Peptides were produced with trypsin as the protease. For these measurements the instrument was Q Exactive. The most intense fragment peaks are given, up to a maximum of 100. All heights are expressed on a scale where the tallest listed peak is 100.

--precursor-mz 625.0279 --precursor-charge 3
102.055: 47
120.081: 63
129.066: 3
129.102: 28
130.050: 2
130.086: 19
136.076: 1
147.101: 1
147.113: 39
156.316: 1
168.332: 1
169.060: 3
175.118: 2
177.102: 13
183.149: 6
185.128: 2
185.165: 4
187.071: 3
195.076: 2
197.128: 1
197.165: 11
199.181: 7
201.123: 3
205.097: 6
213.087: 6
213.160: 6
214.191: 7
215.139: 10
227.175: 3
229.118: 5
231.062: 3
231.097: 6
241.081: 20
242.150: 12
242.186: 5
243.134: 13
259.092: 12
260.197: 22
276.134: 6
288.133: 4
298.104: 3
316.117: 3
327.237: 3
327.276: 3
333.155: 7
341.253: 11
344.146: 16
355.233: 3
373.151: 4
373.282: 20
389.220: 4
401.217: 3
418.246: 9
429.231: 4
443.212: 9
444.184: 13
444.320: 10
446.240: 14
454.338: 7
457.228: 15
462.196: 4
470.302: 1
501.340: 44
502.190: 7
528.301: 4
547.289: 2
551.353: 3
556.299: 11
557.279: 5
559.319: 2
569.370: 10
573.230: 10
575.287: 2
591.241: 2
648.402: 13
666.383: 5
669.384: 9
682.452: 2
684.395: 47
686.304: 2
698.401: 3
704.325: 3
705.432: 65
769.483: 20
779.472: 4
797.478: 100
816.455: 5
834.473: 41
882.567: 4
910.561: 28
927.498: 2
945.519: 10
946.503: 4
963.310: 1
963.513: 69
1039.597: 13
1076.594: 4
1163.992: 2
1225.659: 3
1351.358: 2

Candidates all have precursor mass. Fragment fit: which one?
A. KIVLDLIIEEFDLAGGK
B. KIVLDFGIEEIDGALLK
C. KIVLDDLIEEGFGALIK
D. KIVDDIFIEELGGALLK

Answer: C
Matched b and y ions per candidate: 7 for A, 10 for B, 20 for C and 9 for D.

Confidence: high, 99%
Annotation:
m/z 147.113: y1 +K
m/z 260.197: y2 +I
m/z 373.282: y3 +L
m/z 444.320: y4 +A
m/z 501.340: y5 +G
m/z 648.402: y6 +F
m/z 705.432: y7 +G
m/z 834.473: y8 +E
m/z 963.513: y9 +E
m/z 1076.594: y10 +I
m/z 816.455: y15++
m/z 242.186: b2 +KI
m/z 341.253: b3 +V
m/z 454.338: b4 +L
m/z 569.370: b5 +D
m/z 684.395: b6 +D
m/z 797.478: b7 +L
m/z 910.561: b8 +I
m/z 1039.597: b9 +E
m/z 1225.659: b11 +EG
m/z 129.102: y1-H2O
m/z 130.086: y1-NH3
m/z 945.519: y9-H2O
m/z 946.503: y9-NH3
m/z 551.353: b5-H2O
m/z 666.383: b6-H2O
m/z 779.472: b7-H2O
m/z 214.191: a2
m/z 769.483: a7
m/z 882.567: a8
m/z 129.066: internal GA
m/z 169.060: internal EG-H2O
m/z 177.102: internal GF-CO
m/z 185.128: internal AL
m/z 185.165: internal IV-CO
m/z 187.071: internal EG
m/z 199.181: internal LI-CO
m/z 201.123: internal LD-CO
m/z 205.097: internal GF
m/z 213.160: internal IV
m/z 215.139: internal IE-CO
m/z 227.175: internal LI
m/z 229.118: internal LD
m/z 231.062: internal DD
m/z 231.097: internal EE-CO
m/z 241.081: internal EE-H2O
m/z 242.150: internal GAL
m/z 243.134: internal IE
m/z 259.092: internal EE
m/z 276.134: internal FGA
m/z 333.155: internal GFGA
m/z 344.146: internal LDD
m/z 355.233: internal GALI
m/z 389.220: internal FGAL
m/z 443.212: internal VLDD
m/z 457.228: internal LDDL
m/z 102.055: imm(E)
m/z 120.081: imm(F)